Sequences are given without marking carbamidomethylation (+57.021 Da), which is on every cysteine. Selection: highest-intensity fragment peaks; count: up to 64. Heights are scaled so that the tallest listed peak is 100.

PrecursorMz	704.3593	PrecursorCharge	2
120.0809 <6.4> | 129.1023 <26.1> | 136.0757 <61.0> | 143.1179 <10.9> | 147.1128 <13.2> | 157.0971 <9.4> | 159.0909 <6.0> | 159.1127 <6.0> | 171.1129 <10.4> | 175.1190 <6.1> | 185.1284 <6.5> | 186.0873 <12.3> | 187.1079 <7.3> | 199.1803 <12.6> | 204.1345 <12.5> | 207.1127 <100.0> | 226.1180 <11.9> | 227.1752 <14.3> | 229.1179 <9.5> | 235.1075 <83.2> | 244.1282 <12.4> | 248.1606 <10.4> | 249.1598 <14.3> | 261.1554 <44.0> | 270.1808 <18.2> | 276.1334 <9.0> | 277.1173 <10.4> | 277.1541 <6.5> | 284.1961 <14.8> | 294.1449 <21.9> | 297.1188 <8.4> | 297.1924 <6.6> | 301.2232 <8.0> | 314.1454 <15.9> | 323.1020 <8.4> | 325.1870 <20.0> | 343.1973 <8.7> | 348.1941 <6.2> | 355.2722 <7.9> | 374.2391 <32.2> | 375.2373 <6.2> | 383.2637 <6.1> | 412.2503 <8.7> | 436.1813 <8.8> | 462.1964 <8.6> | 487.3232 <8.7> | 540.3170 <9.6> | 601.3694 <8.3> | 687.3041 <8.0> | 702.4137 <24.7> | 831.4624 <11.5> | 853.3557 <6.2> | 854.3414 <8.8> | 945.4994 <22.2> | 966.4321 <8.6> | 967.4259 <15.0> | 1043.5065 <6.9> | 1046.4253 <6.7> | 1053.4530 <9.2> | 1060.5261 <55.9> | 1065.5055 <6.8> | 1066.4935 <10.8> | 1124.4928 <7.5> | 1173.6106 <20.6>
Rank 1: AYIDNETNILGGK [0.99]
Modifications: none
Calculated monoisotopic mass: 1406.7042 Da
Error: -0.1 ppm
Share of listed intensity explained: 66%
Cleavages seen: 11 of 12
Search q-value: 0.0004
Protein's organism: Psylliodes chrysocephalus
Measured neutral mass: 1406.704 Da
Order not shown by the fragments: A1-Y2
Marked peaks: 207.1127 a2+; 235.1075 b2+; 136.0757 immonium Y; 1060.5261 y10+; 261.1554 y3+; 374.2391 y4+; 129.1023 y1-H2O+; 702.4137 y7+; 945.4994 y9+; 1173.6106 y11+; 284.1961 int(ILG); 249.1598 int(YI-CO); 227.1752 int(IL); 147.1128 y1+; 199.1803 int(IL-CO); 204.1345 y2+; 244.1282 y3-NH3+; 831.4624 y8+; 143.1179 int(LG-CO); 171.1129 int(LG); 229.1179 int(ID); 487.3232 y5+; 343.1973 y7-NH3++; 601.3694 y6+; 187.1079 y2-NH3+; 1043.5065 y10-NH3+; 277.1541 int(YI); 348.1941 b3+

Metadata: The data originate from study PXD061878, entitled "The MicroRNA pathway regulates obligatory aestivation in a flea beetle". Sample: Psylliodes chrysocephalus. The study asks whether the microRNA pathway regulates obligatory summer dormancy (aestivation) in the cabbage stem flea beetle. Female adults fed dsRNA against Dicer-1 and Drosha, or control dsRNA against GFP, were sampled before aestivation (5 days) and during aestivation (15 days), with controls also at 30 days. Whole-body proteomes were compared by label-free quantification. Sample details: material: whole body, adult females (pool of 4). The protease used was trypsin. Instrument: Q Exactive; fragmentation: HCD.